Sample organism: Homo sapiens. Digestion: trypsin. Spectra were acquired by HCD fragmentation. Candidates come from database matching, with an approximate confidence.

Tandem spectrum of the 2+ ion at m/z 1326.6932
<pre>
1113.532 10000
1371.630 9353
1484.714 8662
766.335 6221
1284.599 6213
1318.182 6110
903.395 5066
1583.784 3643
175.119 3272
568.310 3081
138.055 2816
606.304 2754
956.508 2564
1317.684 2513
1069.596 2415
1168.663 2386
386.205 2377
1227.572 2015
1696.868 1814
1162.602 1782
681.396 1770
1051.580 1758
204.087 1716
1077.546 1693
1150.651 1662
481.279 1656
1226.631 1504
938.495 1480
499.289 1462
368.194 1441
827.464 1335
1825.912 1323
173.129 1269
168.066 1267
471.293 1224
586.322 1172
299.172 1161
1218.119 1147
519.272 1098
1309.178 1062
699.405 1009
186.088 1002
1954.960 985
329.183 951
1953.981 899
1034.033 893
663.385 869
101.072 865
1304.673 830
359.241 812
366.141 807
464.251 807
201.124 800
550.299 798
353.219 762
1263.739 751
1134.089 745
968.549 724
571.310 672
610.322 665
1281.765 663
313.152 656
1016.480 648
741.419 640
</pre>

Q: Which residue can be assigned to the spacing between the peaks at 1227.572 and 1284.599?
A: The peaks are 57.027 apart, matching glycine (G) with residue mass 57.021.

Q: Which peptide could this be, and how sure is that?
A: TVQGLSLQELVLSGNPLHC[Carbamidomethyl]SC[Carbamidomethyl]ALR
Assignment confidence: 99%
Competing matches: -

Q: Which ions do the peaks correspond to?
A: 101.072 = Imm-Q; 173.129 = a2; 175.119 = y1; 186.088 = int. QG; 201.124 = b2; 299.172 = int. QGL; 329.183 = b3; 359.241 = y3; 368.194 = b4-H2O; 386.205 = b4; 471.293 = a5; 481.279 = b5-H2O; 499.289 = b5; 519.272 = y4; 568.310 = b6-H2O; 586.322 = b6; 606.304 = y5; 681.396 = b7-H2O; 699.405 = b7; 766.335 = y6; 827.464 = b8; 903.395 = y7; 938.495 = b9-H2O; 956.508 = b9; 1016.480 = y8; 1034.033 = y18²⁺; 1051.580 = b10-H2O; 1069.596 = b10; 1077.546 = y19²⁺; 1113.532 = y9; 1134.089 = y20²⁺; 1150.651 = b11-H2O; 1162.602 = y21²⁺; 1168.663 = b11; 1218.119 = y22-NH3²⁺; 1226.631 = y22²⁺; 1227.572 = y10; 1263.739 = b12-H2O; 1284.599 = y11; 1317.684 = precursor-H2O²⁺; 1318.182 = precursor-NH3²⁺; 1371.630 = y12; 1484.714 = y13; 1583.784 = y14; 1696.868 = y15; 1825.912 = y16; 1953.981 = y17

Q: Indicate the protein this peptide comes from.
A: High affinity nerve growth factor receptor (NTRK1, P04629), residues 134 to 157.

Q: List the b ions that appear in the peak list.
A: b2, b3, b4, b5, b6, b7, b8, b9, b10 and b11.

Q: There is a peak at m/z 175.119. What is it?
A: The ion y1 accounts for m/z 175.119: the last residue (R), charge 1+.

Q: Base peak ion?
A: The ion at m/z 1113.532 is y9, corresponding to the last 9 residues (PLHCSCALR), charge 1+.